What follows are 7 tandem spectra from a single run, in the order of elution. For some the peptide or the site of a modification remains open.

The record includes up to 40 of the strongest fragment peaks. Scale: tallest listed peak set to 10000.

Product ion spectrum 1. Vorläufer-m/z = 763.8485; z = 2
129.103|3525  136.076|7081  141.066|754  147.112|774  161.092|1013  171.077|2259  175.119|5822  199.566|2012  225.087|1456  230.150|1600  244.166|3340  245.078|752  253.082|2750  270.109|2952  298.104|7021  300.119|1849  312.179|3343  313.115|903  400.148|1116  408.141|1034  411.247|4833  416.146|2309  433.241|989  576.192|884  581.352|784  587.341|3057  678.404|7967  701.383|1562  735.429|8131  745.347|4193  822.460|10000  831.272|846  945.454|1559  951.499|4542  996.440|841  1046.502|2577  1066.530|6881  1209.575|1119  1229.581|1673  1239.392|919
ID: TSEYTN[+0.9840]ENPLETK (95%)
PTMs: deamidation on N6
Calculated mass: 1525.6784 Da
Intensity explained: 24%
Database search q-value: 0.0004
Annotation:
y(1) 147.112
y(5) 587.341
y(6) 701.383
y(8) 945.454
y(9) 1046.502
y(10) 1209.575
y(1)-H2O 129.103
y(2)-H2O 230.150
b(2)-H2O 171.077
b(3)-H2O 300.119
a(2) 161.092
Y immonium 136.076

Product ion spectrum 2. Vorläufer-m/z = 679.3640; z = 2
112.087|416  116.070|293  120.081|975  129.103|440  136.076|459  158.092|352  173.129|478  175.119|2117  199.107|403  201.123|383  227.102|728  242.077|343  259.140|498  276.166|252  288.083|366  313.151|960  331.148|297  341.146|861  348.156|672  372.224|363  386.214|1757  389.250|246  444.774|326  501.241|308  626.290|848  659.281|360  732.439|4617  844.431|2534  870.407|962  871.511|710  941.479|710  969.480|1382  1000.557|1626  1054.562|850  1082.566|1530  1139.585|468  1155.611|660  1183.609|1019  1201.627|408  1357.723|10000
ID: SN[-17.0265]GVERPFVLTR (70%); else other (30%)
Annotation:
y(1) 175.119
y(2) 276.166
y(3) 389.250
y(6) 732.439
y(7) 2+ 444.774
b(3) 242.077
b(4) 341.146
b(6) 626.290
b(8) 870.407
b(9) 969.480
b(10) 1082.566
b(11) 1183.609
y(1)-NH3 158.092
y(2)-NH3 259.140
y(3)-NH3 372.224
y(7)-NH3 871.511
y(8)-NH3 1000.557
a(4) 313.151
a(9) 941.479
a(10) 1054.562
a(11) 1155.611
precursor 1357.723
R-NH3 immonium 112.087
F immonium 120.081

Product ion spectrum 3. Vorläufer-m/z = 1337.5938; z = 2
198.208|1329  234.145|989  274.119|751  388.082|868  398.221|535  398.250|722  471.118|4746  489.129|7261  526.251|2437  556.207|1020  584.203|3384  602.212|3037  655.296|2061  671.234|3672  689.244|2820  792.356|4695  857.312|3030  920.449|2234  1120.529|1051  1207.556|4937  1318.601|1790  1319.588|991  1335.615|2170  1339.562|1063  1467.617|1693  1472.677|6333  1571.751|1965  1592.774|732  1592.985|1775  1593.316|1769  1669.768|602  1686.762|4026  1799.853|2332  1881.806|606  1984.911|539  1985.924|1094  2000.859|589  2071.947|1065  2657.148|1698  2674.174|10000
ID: C[+39.9949]EDTISWLDVHQSAEKHEYESK (70%); else other (30%)
Annotation:
y(2) 234.145
y(4) 526.251
y(5) 655.296
y(6) 792.356
y(7) 920.449
y(9) 1120.529
y(10) 1207.556
y(11) 1335.615
y(12) 1472.677
y(13) 1571.751
y(14) 1686.762
y(15) 1799.853
y(16) 1985.924
b(3) 388.082
b(4) 489.129
b(5) 602.212
b(6) 689.244
b(11) 1339.562
b(12) 1467.617
y(11)-NH3 1318.601
b(4)-H2O 471.118
b(5)-H2O 584.203
b(6)-H2O 671.234
b(7)-H2O 857.312
precursor 2674.174
int SW 274.119

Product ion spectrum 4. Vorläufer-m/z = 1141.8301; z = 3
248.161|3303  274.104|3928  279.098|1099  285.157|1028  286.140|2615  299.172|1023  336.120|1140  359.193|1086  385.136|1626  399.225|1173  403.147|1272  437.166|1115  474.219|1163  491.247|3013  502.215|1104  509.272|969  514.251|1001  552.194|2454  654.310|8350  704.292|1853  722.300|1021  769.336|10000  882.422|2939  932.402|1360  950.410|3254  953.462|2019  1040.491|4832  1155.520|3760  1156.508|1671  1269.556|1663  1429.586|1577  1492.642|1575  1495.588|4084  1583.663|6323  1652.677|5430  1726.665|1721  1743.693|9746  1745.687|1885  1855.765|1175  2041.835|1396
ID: unknown

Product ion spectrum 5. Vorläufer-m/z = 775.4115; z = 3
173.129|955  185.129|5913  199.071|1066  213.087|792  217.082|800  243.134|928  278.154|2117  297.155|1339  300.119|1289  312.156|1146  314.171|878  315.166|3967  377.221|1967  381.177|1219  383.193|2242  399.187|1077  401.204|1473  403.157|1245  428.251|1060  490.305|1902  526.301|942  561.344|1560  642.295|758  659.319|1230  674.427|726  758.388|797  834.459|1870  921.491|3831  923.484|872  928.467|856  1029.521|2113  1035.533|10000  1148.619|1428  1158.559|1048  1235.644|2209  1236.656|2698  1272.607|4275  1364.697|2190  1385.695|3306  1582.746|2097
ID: NSLLLPDSVINETSDVTHLEK (90%)
PTMs: none
Calculated mass: 2323.1907 Da
Intensity explained: 35%
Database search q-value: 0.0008
From protein: Acetyl-CoA carboxylase (A0A3Q0KKN1)
Annotation:
y(4) 526.301
y(5) 2+ 314.171
y(8) 928.467
y(9) 1029.521
y(10) 1158.559
y(11) 1272.607
y(12) 1385.695
b(3) 315.166
b(4) 428.251
b(3)-H2O 297.155
b(9)-H2O 921.491
b(11)-H2O 1148.619
int PDS 300.119
int PDSV 399.187

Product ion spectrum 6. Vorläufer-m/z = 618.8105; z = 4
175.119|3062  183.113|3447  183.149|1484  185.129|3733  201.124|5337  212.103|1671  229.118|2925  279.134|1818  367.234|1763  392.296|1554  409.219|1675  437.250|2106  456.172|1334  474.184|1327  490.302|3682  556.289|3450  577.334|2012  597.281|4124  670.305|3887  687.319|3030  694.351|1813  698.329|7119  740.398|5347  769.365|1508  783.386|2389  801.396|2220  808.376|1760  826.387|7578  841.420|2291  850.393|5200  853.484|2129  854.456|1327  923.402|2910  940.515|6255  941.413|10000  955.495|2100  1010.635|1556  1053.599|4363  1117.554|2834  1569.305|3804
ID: LDPNKGPM[+15.9949]IDKEGPIYMFFSR isolated at M+1 (60%); else LDPNKGP[+15.9949]MIDKEGPIYMFFSR isolated at M+1 (15%); else LDP[+15.9949]NKGPMIDKEGPIYMFFSR isolated at M+1 (15%); else other (10%)
From protein: RGS domain-containing protein (G4LX25)
Annotation (first sequence):
y(1) 175.119
y(3) 409.219
y(4) 556.289
y(6) 850.393
y(9) 1117.554
b(2) 229.118
y(5)-NH3 670.305
a(2) 201.124

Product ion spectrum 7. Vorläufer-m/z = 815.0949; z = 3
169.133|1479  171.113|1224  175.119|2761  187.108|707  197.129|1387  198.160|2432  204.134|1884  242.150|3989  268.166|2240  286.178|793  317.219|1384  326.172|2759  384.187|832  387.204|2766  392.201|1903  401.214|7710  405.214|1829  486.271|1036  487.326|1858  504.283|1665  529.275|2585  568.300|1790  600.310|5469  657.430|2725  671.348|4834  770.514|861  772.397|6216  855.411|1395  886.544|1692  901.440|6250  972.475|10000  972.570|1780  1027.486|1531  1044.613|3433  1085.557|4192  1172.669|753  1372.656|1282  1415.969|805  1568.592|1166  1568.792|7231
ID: VAAIGDGGNDVGMIQASDLGLGLLGK isolated at M+2 (30%); else VAAIGDGGN[+0.9840]DVGMIQASDLGLGLLGK isolated at M+1 (30%); else VAAIGDGGNDVGMIQ[+0.9840]ASDLGLGLLGK isolated at M+1 (25%)
From protein: Phospholipid-transporting ATPase (A0A3Q0KJ05)
Annotation (first sequence):
y(2) 204.134
y(3) 317.219
y(5) 487.326
y(7) 657.430
y(8) 770.514
y(10) 972.570
b(2) 171.113
b(3) 242.150
y(2)-NH3 187.108

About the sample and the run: Organism: Schistosoma mansoni. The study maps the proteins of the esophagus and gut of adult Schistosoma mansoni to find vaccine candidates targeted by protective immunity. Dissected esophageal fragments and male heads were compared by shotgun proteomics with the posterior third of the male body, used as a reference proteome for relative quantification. Sample conditions: material: esophageal fragment; time: adult, 45 days after mouse infection. Protease used: trypsin.